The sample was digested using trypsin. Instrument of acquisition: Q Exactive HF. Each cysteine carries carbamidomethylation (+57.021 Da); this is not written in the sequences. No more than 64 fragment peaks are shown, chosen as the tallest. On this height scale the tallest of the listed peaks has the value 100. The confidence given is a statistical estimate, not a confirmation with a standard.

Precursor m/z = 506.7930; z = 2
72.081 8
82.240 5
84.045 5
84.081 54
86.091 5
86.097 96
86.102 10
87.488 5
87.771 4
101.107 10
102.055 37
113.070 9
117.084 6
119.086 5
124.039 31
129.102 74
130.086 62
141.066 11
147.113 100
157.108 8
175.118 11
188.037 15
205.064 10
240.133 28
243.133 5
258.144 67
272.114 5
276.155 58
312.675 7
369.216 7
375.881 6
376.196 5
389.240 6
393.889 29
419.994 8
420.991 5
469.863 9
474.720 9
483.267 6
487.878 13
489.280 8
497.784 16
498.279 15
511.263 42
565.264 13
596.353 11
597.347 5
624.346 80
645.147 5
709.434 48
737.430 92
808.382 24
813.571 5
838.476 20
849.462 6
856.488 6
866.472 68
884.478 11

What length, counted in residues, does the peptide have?
8 residues long.

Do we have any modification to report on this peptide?
No.

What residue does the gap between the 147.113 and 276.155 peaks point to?
The residue matching the gap of 129.042 is glutamate (E), residue mass 129.043.

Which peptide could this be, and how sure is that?
RPQELIEK (firm, 99%)

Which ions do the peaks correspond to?
y1 147.113; y2 276.155; y3 389.240; b4 511.263; b5 624.346; b5^2+ 312.675; b6 737.430; b6^2+ 369.216; b7 866.472; y1-H2O 129.102; y1-NH3 130.086; y2-H2O 258.144; a4 483.267; a5 596.353; a6 709.434; a7 838.476; precursor-H2O^2+ 497.784; precursor-NH3^2+ 498.279; internal EL 243.133; imm E-H2O 84.045; imm K-NH3 84.081; imm L/I 86.097; imm K 101.107; imm E 102.055

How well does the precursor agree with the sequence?
Referenced to the computed m/z of 506.7929, the error is +0.2 ppm.

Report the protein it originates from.
PTS fructose transporter subunit IIA (BATR1942_04965, A0ABM5LVH5), residues 256 to 263.